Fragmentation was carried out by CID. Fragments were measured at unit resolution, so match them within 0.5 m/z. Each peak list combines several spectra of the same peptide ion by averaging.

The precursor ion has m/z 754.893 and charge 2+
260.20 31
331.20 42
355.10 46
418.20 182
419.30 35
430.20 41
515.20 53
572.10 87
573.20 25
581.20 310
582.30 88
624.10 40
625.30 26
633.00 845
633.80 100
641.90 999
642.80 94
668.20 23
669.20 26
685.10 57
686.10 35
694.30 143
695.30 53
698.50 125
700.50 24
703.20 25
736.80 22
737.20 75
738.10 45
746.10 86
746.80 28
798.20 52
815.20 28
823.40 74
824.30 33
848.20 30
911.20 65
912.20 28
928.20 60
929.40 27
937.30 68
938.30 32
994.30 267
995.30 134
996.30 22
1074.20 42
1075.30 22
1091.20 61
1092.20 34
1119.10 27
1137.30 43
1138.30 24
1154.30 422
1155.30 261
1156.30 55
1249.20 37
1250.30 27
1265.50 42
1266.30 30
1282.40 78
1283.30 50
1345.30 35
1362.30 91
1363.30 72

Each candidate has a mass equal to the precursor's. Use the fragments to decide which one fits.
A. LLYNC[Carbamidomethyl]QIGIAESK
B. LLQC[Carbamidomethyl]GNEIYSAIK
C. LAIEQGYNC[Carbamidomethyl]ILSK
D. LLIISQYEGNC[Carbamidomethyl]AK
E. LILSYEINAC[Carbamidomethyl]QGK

Option B, LLQC[Carbamidomethyl]GNEIYSAIK. Ion types: b and y; matched: 6 for A, 21 for B, 2 for C, 5 for D and 4 for E.

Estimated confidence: 99%
Identified fragments: y2 260.20, y3 331.20, b3 355.10, y4 418.20, y4 isotope 419.30, b4 515.20, b5 572.10, b5 isotope 573.20, y5 581.20, y5 isotope 582.30, y11-H2O++ 633.00, y11++ 641.90, b6-H2O 668.20, b6-NH3 669.20, y6 694.30, y6 isotope 695.30, y12++ 698.50, b7-NH3 798.20, b7 815.20, y7 823.40, y7 isotope 824.30, b8-NH3 911.20, b8-NH3 isotope 912.20, b8 928.20, y8 937.30, y8 isotope 938.30, y9 994.30, y9 isotope 995.30, b9-NH3 1074.20, b9-NH3 isotope 1075.30, b9 1091.20, b9 isotope 1092.20, y10-NH3 1137.30, y10-NH3 isotope 1138.30, y10 1154.30, y10 isotope 1155.30, b11 1249.20, b11 isotope 1250.30, y11 1282.40, y11 isotope 1283.30, b12 1362.30, b12 isotope 1363.30